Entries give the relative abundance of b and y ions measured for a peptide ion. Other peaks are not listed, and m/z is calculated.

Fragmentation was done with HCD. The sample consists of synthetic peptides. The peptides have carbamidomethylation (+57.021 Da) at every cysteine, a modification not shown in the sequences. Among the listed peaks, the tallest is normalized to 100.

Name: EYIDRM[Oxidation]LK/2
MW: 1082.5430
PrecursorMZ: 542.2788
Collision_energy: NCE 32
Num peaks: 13
147.113 67 y1
260.197 15 y2
282.170 21 y4^2+
293.113 62 b2
396.226 38 y6^2+
477.758 62 y7^2+
563.333 38 y4
677.325 13 b5
678.360 69 y5
791.444 100 y6
824.361 18 b6
937.445 28 b7
954.508 10 y7

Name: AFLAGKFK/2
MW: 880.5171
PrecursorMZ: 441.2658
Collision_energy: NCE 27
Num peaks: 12
147.113 3 y1
219.113 61 b2
294.181 6 y2
332.213 24 y6^2+
403.234 2 b4
405.747 16 y7^2+
422.276 2 y3
479.298 27 y4
550.335 75 y5
663.419 100 y6
735.419 1 b7
810.487 4 y7

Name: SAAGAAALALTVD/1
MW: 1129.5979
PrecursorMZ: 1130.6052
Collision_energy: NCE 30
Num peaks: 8
287.135 2 b4
358.172 24 b5
429.209 50 b6
500.246 94 b7
613.330 100 b8
684.367 88 b9
797.452 17 b10
898.499 7 b11

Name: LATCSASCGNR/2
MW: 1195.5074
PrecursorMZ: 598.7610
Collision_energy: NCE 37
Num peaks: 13
175.119 15 y1
185.128 38 b2
286.176 11 b3
297.127 3 y5^2+
346.183 12 y3
456.177 4 y8^2+
506.214 18 y4
593.246 53 y5
664.283 44 y6
751.315 100 y7
911.346 48 y8
1012.393 44 y9
1083.431 14 y10

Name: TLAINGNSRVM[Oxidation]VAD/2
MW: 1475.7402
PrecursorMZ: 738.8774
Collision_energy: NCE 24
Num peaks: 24
134.045 5 y1
205.082 9 y2
215.139 58 b2
286.176 100 b3
304.150 9 y3
399.260 21 b4
451.186 16 y4
513.303 11 b5
539.751 10 y10^2+
587.306 32 b11^2+
596.293 11 y11^2+
631.812 15 y12^2+
636.840 37 b12^2+
672.359 36 b13^2+
706.355 12 y6
793.387 11 y7
907.430 9 y8
927.501 8 b9
964.452 40 y9
1026.569 9 b10
1078.495 74 y10
1173.604 21 b11
1191.579 20 y11
1262.616 32 y12

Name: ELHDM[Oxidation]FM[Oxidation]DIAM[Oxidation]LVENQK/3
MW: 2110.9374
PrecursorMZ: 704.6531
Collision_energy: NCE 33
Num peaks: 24
147.113 25 y1
275.171 12 y2
380.193 15 b3
389.214 43 y3
395.165 6 b6^2+
439.226 4 y7^2+
468.683 17 b7^2+
474.745 3 y8^2+
495.220 5 b4
518.257 70 y4
526.197 48 b8^2+
582.739 11 b9^2+
617.325 100 y5
642.255 21 b5
691.775 10 b11^2+
730.409 91 y6
789.324 37 b6
797.851 12 b13^2+
877.445 51 y7
936.359 19 b7
948.482 61 y8
1051.386 92 b8
1164.470 16 b9
1235.507 14 b10

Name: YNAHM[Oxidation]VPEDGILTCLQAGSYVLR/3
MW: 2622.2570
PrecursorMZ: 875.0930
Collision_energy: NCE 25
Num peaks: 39
175.119 11 y1
288.203 14 y2
387.271 11 y3
447.246 5 y8^2+
503.788 5 y9^2+
550.335 14 y4
565.732 25 b10^2+
583.803 11 y10^2+
622.274 43 b11^2+
633.245 2 b5
634.327 14 y11^2+
637.367 17 y5
678.816 35 b12^2+
690.869 10 y12^2+
694.388 100 y6
729.340 29 b13^2+
732.313 29 b6
765.425 89 y7
809.355 16 b14^2+
865.897 19 b15^2+
893.484 86 y8
929.927 21 b16^2+
946.483 13 y17^2+
958.409 2 b8
965.445 33 b17^2+
993.956 5 b18^2+
1006.568 41 y9
1037.472 5 b19^2+
1073.436 10 b9
1130.457 19 b10
1166.599 46 y10
1168.538 5 b21^2+
1243.541 41 b11
1267.646 44 y11
1356.625 22 b12
1380.730 17 y12
1457.673 8 b13
1617.704 3 b14
1730.788 2 b15

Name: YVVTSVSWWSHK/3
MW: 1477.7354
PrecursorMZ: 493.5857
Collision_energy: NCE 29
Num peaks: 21
147.113 11 y1
263.139 65 b2
279.145 2 y4^2+
284.172 17 y2
362.207 4 b3
371.204 28 y3
415.701 14 y6^2+
463.255 2 b4
465.235 11 y7^2+
508.751 36 y8^2+
557.283 40 y4
559.275 76 y9^2+
608.809 100 y10^2+
649.356 4 b6
658.343 18 y11^2+
736.388 1 b7
743.362 31 y5
830.394 85 y6
929.463 20 y7
1016.495 55 y8
1117.542 26 y9